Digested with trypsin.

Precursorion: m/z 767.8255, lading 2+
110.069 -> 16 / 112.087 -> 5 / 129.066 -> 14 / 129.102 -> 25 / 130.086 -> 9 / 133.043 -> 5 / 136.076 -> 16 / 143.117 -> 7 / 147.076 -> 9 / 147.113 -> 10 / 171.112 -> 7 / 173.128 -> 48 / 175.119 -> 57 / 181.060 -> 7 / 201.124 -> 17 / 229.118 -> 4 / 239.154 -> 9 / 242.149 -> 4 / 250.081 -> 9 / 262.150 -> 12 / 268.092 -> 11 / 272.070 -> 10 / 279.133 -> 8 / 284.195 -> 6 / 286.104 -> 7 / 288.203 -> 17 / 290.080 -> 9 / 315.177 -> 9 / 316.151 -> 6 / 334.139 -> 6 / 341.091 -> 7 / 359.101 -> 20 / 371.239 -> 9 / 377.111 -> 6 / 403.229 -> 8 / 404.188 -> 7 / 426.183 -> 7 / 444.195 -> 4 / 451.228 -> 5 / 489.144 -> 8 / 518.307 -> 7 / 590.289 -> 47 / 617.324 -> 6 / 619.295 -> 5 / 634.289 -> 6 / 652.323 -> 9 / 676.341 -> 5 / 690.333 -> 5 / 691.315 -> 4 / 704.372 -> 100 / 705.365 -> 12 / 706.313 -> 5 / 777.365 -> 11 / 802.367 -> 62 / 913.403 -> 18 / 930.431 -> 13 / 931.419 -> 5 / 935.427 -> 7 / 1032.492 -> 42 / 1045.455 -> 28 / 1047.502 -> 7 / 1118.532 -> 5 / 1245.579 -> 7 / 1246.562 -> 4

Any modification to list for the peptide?
Yes. On the peptide: carbamidomethylation on C2.

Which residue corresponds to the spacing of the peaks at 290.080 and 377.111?
Delta = 87.031; match: serine (S) (residue mass 87.032).

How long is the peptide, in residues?
13 amino acid residues.

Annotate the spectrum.
ion	m/z
y1	175.12
y3	404.19
y5	590.29
y7	802.37
y8	930.43
y9	1045.46
y11	1245.58
b2	290.08
b3	377.11
y8-NH3	913.40
b2-H2O	272.07
b3-H2O	359.10
internal SID	316.15
imm(R-NH3)	112.09
imm(C(cam))	133.04

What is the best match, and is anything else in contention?
EC(+57.02)SIDQPDSVNDR
Probability correct: 0.99
Another precursor seems to contribute: DGSDEPGTSAC(+57.02)LNGR (2+), giving y5 619.30, y6 690.33, y7 777.37, y10 1032.49